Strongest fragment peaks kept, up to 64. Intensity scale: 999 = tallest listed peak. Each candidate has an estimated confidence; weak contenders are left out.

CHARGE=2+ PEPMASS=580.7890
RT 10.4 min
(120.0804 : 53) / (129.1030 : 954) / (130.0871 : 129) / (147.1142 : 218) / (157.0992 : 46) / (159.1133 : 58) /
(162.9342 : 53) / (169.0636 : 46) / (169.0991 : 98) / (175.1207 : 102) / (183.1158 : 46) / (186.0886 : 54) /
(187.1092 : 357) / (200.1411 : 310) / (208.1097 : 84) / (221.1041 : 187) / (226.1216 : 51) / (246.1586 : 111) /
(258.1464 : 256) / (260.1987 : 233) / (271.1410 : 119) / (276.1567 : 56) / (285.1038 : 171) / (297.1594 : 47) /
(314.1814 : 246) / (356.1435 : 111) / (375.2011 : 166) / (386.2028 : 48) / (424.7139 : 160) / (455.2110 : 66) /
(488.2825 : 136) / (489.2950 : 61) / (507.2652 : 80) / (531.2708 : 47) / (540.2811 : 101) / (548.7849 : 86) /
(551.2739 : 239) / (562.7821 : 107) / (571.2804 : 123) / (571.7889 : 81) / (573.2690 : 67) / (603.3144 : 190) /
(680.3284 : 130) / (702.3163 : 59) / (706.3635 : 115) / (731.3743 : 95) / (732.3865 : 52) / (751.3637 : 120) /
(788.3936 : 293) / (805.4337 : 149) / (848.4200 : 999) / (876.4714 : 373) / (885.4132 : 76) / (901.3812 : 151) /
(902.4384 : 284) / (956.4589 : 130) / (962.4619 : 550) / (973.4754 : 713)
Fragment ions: {"y1-H2O": 129.1030, "y1-NH3": 130.0871, "y1": 147.1142, "b2-CH4SO": 221.1041, "y2": 260.1987, "b2": 285.1038, "b3": 356.1435, "b4": 455.2110, "y9^2+": 507.2652, "precursor-H2O^2+": 571.7889, "y6": 706.3635, "y7": 805.4337, "y8": 876.4714, "b8": 901.3812}
Top hit: M(ox)HAVTETDIK
Estimated confidence: 0.99
Error: +7.9 ppm
Intensity explained: 29%
Cleavages seen: 6 of 9
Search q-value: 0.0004
Order taken from the database: T5-D8

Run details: The sample: material: cells; genotype: wild type; treatment: electron donor: methanol; dose: 20 mM; medium: sulfate basal medium with cobalt and vitamin B12; time: mid-exponential phase. The digestion used trypsin. Run on Orbitrap Exploris 480, fragmented with HCD.